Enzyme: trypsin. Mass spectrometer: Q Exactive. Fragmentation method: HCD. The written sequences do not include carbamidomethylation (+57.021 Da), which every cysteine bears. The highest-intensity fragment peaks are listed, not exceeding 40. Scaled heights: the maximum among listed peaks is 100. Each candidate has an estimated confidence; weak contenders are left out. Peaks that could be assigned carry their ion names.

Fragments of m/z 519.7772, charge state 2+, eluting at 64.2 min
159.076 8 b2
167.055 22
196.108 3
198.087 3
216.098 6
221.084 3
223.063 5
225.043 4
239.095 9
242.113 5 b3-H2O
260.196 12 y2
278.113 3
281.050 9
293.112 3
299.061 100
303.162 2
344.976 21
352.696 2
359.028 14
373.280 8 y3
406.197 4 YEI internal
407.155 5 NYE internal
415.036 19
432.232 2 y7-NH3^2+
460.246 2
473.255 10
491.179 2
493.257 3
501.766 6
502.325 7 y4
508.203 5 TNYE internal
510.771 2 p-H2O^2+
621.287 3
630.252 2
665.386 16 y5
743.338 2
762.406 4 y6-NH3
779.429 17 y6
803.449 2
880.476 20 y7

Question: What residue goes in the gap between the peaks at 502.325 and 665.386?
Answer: A difference of 163.061 is observed; it matches tyrosine (Y), residue mass 163.063.

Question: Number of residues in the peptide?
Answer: Length: 9 residues.

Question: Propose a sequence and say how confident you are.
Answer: GTTNYEILK
Chance of being right: 99%